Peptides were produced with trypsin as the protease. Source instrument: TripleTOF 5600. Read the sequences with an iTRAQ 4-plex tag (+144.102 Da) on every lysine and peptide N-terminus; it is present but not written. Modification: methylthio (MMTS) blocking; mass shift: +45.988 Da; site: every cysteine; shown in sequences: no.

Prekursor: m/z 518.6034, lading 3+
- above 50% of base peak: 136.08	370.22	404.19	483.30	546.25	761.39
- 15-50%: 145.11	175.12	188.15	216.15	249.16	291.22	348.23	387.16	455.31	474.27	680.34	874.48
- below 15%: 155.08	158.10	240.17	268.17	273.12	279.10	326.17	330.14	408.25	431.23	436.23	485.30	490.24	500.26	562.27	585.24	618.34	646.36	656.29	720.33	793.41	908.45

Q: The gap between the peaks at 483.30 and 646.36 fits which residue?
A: Gap of 163.06 observed, consistent with residue mass 163.06 for tyrosine (Y).

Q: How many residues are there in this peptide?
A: It has 13 residues.

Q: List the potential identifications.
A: APGLYDLYLGGDR - firm, 99%

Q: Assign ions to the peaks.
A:
mz,ion
136.08,Y immonium
145.11,intact tag
155.08,PG internal
175.12,y1
188.15,a1
216.15,b1
268.17,PGL internal
273.12,y2-NH3
279.10,YD internal
330.14,y3-NH3
370.22,b3
387.16,y4-NH3
404.19,y4
431.23,PGLY internal
455.31,a4
483.30,b4
500.26,y5-NH3
546.25,PGLYD internal
646.36,b5
680.34,y6
761.39,b6
793.41,y7
874.48,b7
908.45,y8